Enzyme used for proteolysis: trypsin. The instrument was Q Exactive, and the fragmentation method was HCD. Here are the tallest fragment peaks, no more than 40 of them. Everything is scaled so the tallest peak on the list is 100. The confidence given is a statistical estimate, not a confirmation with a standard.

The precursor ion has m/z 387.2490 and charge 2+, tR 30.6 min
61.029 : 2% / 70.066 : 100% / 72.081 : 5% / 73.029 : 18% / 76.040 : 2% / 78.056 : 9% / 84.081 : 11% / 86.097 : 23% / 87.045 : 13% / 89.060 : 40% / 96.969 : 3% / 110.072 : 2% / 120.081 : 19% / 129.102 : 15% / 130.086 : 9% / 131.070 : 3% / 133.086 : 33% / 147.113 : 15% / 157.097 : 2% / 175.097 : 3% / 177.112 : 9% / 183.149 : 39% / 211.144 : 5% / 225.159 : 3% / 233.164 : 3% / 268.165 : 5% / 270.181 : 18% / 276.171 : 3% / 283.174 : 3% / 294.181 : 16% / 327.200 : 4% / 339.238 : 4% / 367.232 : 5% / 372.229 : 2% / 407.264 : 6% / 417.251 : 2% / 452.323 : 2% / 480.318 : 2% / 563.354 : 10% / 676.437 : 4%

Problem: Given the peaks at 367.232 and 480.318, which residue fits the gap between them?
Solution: The gap amounts to 113.086; the matching residue is leucine or isoleucine (L/I) at residue mass 113.084.

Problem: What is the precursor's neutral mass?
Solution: M = (m/z − 1.00728) × 2 = 772.483 Da.

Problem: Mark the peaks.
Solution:
147.113 y(1) +K
294.181 y(2) +F
407.264 y(3) +L
563.354 y(5) +GV
676.437 y(6) +I
211.144 b(2) +PI
268.165 b(3) +G
367.232 b(4) +V
480.318 b(5) +L
129.102 y(1)-H2O
130.086 y(1)-NH3
276.171 y(2)-H2O
183.149 a(2)
339.238 a(4)
452.323 a(5)
157.097 internal-GV
270.181 internal-IGV
417.251 internal-GVLF
70.066 immonium P
72.081 immonium V
84.081 immonium K-NH3
86.097 immonium L/I
120.081 immonium F

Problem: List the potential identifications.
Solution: PIGVLFK [90%]

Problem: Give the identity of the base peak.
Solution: You are looking at immonium P at m/z 70.066, which corresponds to the immonium ion of proline.

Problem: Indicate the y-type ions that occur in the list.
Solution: y1, y2, y3, y5 and y6.